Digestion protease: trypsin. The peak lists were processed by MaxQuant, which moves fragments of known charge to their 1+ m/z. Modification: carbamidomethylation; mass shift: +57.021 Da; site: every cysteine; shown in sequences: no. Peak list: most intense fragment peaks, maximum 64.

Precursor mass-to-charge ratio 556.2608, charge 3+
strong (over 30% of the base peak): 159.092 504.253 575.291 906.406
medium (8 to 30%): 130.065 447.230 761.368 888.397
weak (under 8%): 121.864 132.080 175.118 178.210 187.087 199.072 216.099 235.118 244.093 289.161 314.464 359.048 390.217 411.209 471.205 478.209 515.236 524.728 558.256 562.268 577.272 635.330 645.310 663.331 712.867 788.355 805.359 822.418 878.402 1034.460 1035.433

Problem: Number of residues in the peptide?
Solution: Residue count: 17.

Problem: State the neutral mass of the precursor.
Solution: The expression (m/z − 1.00728) × 3 evaluates to 1665.761 Da.

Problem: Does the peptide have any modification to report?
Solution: No reportable modification.

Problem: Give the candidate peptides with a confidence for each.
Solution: NEPHVGGNTWAGGTGGR
How sure: secure
Other candidates: none

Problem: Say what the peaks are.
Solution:
y1+	175.118
y3+	289.161
y5+	447.230
y6+	504.253
y7+	575.291
y8+	761.368
b2+	244.093
b4+	478.209
b5+	577.272
b8+	805.359
b9+	906.406
b9-H2O+	888.397
a2+	216.099
int. PH	235.118
W immonium	159.092

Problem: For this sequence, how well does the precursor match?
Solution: Calculated m/z 556.2609 implies an error of -0.1 ppm.